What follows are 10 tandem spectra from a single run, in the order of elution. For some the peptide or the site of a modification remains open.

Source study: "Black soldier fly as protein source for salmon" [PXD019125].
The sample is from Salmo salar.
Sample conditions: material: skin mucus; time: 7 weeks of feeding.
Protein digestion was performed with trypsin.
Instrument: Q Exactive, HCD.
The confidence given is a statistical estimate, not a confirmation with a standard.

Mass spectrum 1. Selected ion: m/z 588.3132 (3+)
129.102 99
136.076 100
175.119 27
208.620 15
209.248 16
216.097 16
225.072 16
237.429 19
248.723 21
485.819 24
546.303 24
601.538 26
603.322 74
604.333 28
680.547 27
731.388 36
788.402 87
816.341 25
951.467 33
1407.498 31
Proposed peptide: IKSQAPSVYGGAGGQSVR with an M+1 precursor [0.90]
Molecular formula: C75H124N24O25
From protein: Keratin, type I cytoskeletal 13 (LOC106587847, A0A1S3PWC1)
Species: Salmo salar
Identified fragments: 175.119 y1+, 546.303 y5+, 603.322 y6+, 731.388 y8+, 788.402 y9+, 951.467 y10+, 216.097 internal SQ, 136.076 imm. Y

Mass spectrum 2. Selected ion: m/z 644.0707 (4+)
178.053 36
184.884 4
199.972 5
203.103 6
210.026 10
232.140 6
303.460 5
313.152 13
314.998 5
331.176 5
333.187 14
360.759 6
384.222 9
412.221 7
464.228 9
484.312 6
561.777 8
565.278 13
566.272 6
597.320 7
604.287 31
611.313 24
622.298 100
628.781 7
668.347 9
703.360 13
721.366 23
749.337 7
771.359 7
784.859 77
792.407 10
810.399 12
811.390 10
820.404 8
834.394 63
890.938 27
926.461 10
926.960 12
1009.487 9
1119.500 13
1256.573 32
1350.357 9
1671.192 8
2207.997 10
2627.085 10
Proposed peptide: TTEDPGRSAGFHPSGAVLAVGTMTGR with an M+1 precursor [0.99]
Molecular formula: C108H174N34O37S
Identified fragments: 232.140 y2+, 333.187 y3+, 464.228 y4+, 565.278 y5+, 622.298 y6+, 721.366 y7+, 792.407 y8+, 203.103 b2+, 1119.500 b11+, 1256.573 b12+, 628.781 b12++, 749.337 b15++, 784.859 b16++, 834.394 b17++, 890.938 b18++, 926.461 b19++, 604.287 y6-H2O+, 703.360 y7-H2O+, 313.152 internal PSGA, 412.221 internal PSGAV, 926.960 b19++ 13C

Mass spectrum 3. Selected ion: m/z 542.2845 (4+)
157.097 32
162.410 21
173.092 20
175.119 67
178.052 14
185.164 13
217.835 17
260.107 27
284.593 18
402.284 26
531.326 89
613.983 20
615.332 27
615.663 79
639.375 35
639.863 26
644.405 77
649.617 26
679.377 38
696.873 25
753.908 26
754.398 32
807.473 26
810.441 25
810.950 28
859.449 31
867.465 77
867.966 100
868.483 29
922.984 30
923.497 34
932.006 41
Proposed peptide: ATMQNLNDRLSNYLEKVR with an M+1 precursor [0.98]
Molecular formula: C91H153N29O30S
Identified fragments: 175.119 y1+, 402.284 y3+, 531.326 y4+, 644.405 y5+, 807.473 y6+, 639.375 y10++, 696.873 y11++, 753.908 y12++, 810.441 y13++, 867.465 y14++, 173.092 b2+, 922.984 y15-NH3++, 260.107 internal MQ, 810.950 y13++ 13C, 867.966 y14++ 13C

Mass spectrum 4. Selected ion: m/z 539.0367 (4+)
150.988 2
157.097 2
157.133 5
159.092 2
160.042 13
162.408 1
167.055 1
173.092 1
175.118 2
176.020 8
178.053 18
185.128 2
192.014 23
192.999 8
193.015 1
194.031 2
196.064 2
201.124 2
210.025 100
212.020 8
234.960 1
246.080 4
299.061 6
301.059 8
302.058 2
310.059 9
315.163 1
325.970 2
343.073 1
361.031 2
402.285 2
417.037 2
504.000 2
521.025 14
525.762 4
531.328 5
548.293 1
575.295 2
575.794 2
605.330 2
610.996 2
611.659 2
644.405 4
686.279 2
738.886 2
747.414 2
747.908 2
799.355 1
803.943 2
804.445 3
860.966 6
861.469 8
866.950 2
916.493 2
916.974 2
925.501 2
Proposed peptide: ATMQNLNDRLSTYLEKVR with an M+1 precursor [0.90]
Molecular formula: C91H154N28O30S
Identified fragments: 175.118 y1+, 402.285 y3+, 531.328 y4+, 644.405 y5+, 747.414 y12++, 803.943 y13++, 860.966 y14++, 521.025 y17++++, 173.092 b2+, 738.886 y12-NH3++, 916.493 y15-NH3++, 804.445 y13++ 13C, 861.469 y14++ 13C

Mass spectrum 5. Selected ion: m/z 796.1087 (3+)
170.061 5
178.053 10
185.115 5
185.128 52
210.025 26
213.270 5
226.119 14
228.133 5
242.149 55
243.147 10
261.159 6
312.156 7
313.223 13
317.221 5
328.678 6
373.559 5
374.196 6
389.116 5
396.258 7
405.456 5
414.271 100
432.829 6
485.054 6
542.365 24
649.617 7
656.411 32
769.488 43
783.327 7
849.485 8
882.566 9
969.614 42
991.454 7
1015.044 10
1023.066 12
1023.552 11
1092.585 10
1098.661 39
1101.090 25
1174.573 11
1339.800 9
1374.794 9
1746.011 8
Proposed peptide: AIGVSNFNKDQIESILNKPGLK with an M+1 precursor [0.99]
Molecular formula: C106H177N29O33
Identified fragments: 317.221 y3+, 414.271 y4+, 542.365 y5+, 656.411 y6+, 769.488 y7+, 882.566 y8+, 969.614 y9+, 1098.661 y10+, 1339.800 y12+, 1023.066 y18++, 1101.090 y20++, 185.128 b2+, 242.149 b3+, 1174.573 b11+, 396.258 y4-H2O+, 1092.585 y20-NH3++, 228.133 internal LN, 243.147 internal NK

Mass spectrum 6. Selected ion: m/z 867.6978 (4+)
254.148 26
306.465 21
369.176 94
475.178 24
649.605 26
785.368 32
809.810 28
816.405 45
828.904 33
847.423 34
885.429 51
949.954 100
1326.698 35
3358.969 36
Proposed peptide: WGTEDKVSHVSTGGGASLELLEGKVLPGVDALSSA with an M+1 precursor [0.60]
Identified fragments: 816.405 y9+, 785.368 b16++, 885.429 b18++, 949.954 b19++, 254.148 internal PGV, 369.176 internal PGVD

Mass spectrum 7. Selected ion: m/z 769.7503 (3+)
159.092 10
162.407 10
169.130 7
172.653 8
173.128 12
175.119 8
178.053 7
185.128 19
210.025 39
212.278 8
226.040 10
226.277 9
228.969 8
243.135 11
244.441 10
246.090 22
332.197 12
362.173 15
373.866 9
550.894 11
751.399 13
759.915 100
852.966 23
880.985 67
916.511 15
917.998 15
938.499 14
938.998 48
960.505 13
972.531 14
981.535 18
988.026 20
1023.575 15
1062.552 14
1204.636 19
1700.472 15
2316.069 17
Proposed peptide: AIFVDLEPTVIDEVRTGIYR with an M+1 precursor [0.90]
Molecular formula: C105H168N26O32
Identified fragments: 175.119 y1+, 759.915 y13++, 880.985 y15++, 938.499 y16++, 988.026 y17++, 185.128 b2+, 332.197 b3+, 1204.636 y10-NH3+, 751.399 y13-NH3++, 362.173 internal FVD, 938.998 y16++ 13C

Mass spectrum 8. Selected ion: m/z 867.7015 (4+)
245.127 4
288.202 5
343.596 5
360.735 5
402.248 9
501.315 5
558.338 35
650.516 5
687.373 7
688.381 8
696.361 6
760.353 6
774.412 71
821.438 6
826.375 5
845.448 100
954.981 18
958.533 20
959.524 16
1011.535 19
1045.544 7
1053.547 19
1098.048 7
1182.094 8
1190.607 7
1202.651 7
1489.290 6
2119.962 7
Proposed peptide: QSDSDKVTVIGAGVTLHEALTAADQLASEGVNIR with an M+2 precursor [0.90]
Molecular formula: C146H245N43O54
From protein: Transketolase (TKT, B5X4R7)
Species: Salmo salar
Identified fragments: 288.202 y2+, 402.248 y3+, 501.315 y4+, 558.338 y5+, 687.373 y6+, 774.412 y7+, 845.448 y8+, 958.533 y9+, 760.353 b7+, 954.981 b19++, 1011.535 b20++, 1190.607 b24++, 1053.547 b21-NH3++, 1182.094 b24-NH3++, 688.381 y6+ 13C

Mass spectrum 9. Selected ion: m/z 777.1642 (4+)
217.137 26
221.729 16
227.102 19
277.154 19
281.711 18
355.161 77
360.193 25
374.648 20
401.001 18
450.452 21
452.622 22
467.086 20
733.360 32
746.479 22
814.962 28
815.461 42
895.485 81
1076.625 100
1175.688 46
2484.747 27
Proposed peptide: LMEPVYLVEIQC(cam)PEQVVGGIYGVLNRK with an M+2 precursor [0.60]
Identified fragments: 1076.625 y10+, 1175.688 y11+, 814.962 y15++, 733.360 b6+, 217.137 a2+, 355.161 internal PEQ, 360.193 internal PVY, 815.461 y15++ 13C

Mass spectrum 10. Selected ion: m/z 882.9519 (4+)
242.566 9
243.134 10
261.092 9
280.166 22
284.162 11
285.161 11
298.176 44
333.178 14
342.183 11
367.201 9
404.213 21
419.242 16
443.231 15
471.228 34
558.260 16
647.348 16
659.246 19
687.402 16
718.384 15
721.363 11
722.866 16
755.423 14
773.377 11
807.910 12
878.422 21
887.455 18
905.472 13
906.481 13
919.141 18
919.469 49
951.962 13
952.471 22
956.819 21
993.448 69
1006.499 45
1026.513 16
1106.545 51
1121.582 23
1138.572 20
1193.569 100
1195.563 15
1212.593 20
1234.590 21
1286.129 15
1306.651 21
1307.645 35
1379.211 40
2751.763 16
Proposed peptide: ITSPLMEPSSIEKIVEIDTHIGC(cam)AMSGLIADAK with an M+2 precursor [0.90]
Molecular formula: C152H256N38O51S3
From protein: Proteasome subunit alpha type (PSA5, B5X9F8)
Species: Salmo salar
Identified fragments: 333.178 y3+, 404.213 y4+, 687.402 y7+, 905.472 y9+, 1193.569 y12+, 1306.651 y13+, 1121.582 y21++, 919.141 y26+++, 1138.572 y32+++, 887.455 y9-H2O+, 878.422 y17-NH3++, 284.162 b3-H2O+, 280.166 internal SPL-H2O, 298.176 internal SPL, 342.183 internal PLM, 471.228 internal PLME, 906.481 y9+ 13C, 919.469 y26+++ 13C, 1307.645 y13+ 13C